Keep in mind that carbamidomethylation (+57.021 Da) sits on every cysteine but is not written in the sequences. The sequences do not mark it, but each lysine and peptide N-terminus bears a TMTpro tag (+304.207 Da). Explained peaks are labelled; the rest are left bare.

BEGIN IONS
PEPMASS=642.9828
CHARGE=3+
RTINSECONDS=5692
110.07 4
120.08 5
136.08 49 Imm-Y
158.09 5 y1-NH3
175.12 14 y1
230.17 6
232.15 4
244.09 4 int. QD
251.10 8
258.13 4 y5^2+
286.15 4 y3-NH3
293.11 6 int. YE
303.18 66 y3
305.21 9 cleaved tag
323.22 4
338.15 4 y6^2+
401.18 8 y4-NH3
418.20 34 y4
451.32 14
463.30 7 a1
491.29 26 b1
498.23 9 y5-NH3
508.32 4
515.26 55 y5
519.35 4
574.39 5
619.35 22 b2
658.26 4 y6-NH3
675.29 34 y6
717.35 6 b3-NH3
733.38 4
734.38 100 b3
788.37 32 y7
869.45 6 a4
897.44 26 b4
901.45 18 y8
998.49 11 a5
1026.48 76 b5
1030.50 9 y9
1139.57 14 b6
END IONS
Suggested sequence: WQDYELLCPN[Deamidated]GAR - 99%
Monoisotopic mass: 1925.9266 Da
Mass error: -0.0 ppm
Backbone bonds with an ion: 11 of 12
Protein: Melanotransferrin (Meltf, Q9R0R1)
Taxon: Mus musculus
Measured neutral mass: 1925.927 Da
Residues whose order the peaks leave open: G11-A12

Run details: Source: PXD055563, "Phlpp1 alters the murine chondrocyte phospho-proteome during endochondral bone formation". Origin (species): Mus musculus. The sample: material: chondrocytes; extract: total protein (unenriched); fraction: 12. The sample was digested using trypsin. Data acquired on Orbitrap Fusion Lumos.